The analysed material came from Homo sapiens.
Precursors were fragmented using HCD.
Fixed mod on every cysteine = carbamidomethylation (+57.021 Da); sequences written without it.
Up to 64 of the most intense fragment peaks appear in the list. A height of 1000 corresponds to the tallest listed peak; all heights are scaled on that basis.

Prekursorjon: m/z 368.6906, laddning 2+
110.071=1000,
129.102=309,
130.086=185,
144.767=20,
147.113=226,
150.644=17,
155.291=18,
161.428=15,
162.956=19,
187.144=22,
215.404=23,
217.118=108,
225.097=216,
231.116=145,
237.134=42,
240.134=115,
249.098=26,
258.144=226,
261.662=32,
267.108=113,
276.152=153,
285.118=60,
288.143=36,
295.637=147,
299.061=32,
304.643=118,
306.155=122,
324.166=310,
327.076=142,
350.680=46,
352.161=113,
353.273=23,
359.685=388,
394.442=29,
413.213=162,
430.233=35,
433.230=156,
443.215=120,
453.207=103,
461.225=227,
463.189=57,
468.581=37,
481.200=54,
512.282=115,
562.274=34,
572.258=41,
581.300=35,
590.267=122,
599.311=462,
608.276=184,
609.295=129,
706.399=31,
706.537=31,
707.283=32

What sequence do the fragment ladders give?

Neutral precursor mass: 735.367 Da, from m/z 368.6906 at charge 2+.

Reading the y ions from the C-terminus, with water plus a proton (19.018) as the start:
y1 147.113: +128.095 = K
y2 276.152: +129.039 = E
y3 413.213: +137.061 = H
y4 512.282: +99.069 = V
y5 599.311: +87.029 = S
The whole peptide (MH+) lies 137.06 above the last y ion, matching H

b series read N-terminus first; origin at a proton (1.007):
b2 225.097: +224.090 = a gap (could be H + S, in either order)
b3 324.166: +99.069 = V
b4 461.225: +137.059 = H
b5 590.267: +129.042 = E
Between the last b ion and the whole peptide (MH+ - H2O): 128.10 = K

Matched to HSVHEK, 735.366 Da calc.

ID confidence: 98%
Annotated peaks: {"imm. H": 110.071, "y5": 599.311, "prec-H2O^2": 359.685, "b3": 324.166, "y1-H2O": 129.102, "b4": 461.225, "y2-H2O": 258.144, "y1": 147.113, "b2": 225.097, "y1-NH3": 130.086, "y3": 413.213, "a4": 433.230, "y2": 276.152, "b5^2": 295.637, "b4^2": 231.116, "b5": 590.267, "b3-H2O": 306.155, "b4-H2O": 443.215, "y4": 512.282, "int. HE": 267.108, "int. SVHE": 453.207, "int. VH": 237.134, "b5-H2O": 572.258, "y5-H2O": 581.300, "a5": 562.274, "int. HE-H2O": 249.098}